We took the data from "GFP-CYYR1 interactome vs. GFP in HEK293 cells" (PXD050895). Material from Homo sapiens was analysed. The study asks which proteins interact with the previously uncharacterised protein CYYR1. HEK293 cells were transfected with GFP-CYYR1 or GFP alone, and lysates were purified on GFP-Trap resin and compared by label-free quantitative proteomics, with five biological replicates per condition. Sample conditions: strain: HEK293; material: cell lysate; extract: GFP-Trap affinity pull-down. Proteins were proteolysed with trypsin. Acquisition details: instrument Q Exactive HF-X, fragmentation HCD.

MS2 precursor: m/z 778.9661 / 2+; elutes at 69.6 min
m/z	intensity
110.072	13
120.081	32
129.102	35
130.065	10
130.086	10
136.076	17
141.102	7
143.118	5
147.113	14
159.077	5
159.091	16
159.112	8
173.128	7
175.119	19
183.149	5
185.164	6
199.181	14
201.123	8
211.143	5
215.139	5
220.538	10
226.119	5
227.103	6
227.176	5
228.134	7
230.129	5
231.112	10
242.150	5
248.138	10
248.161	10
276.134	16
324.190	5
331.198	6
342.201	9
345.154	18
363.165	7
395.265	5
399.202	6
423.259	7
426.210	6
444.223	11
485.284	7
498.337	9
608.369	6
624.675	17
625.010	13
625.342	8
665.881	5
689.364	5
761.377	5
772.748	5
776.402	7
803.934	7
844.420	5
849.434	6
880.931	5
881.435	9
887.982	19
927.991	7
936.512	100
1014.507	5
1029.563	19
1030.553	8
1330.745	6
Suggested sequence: LLDLETERILLTK (prob. 0.90)
Mods: none
Chemical formula: C70H125N17O22
Error: -0.6 ppm
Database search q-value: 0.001
Precursor neutral mass: 1555.918 Da
Interpreted peaks: y1-H2O at 129.102; y1-NH3 at 130.086; y1 at 147.113; a2 at 199.181; b2 at 227.176; y2 at 248.161; b3-H2O at 324.190; b3 at 342.201; y10 2+ at 608.369; y11 2+ at 665.881; y11 at 1330.745